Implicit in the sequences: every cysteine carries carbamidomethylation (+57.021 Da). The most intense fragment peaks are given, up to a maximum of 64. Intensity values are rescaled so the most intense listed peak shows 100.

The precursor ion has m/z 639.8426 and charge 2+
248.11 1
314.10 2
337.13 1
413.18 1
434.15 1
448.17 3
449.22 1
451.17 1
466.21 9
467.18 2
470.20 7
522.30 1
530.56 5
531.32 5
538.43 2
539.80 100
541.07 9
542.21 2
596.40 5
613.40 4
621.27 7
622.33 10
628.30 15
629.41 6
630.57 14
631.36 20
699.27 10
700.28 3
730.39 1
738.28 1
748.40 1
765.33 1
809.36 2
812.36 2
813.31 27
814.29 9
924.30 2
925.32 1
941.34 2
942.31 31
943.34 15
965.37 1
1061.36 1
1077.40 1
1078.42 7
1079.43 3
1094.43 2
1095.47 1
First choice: SIK[+8.0142]ENASAGVER[+10.0083]
Assignment confidence: confident
Modified residues: a heavy SILAC label on K3 and a heavy SILAC label on R12
Molecular formula: C39[13C]12H89N11[15N]6O20
Monoisotopic mass: 1277.6694 Da
Precursor error: +0.9 ppm
Intensity explained: 80%
Bond coverage: 11 of 11
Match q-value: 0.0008
Neutral mass: 1277.671 Da
Order not shown by the fragments: none
Annotated peaks: 314.10 = y2; 413.18 = y3; 448.17 = b4-H2O; 466.21 = b4; 467.18 = b4 M+1; 470.20 = y4; 539.80 = y10(2+); 541.07 = y5; 542.21 = y5 M+1; 596.40 = y11(2+); 628.30 = y6; 629.41 = y6 M+1; 630.57 = p-H2O(2+); 699.27 = y7; 700.28 = y7 M+1; 738.28 = b7; 809.36 = b8; 813.31 = y8; 814.29 = y8 M+1; 924.30 = y9-H2O; 942.31 = y9; 943.34 = y9 M+1; 1078.42 = y10; 1079.43 = y10 M+1; 1094.43 = b11; 1095.47 = b11 M+1

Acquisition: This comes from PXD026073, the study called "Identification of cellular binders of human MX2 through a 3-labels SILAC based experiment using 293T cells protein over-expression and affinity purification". The sample material stems from Homo sapiens. Sample details: strain: 293T; material: cell lysate; extract: streptavidin affinity purification. Protease: trypsin. Recorded on LTQ Orbitrap Velos. MS2 resolution: low (0.5 m/z tolerance).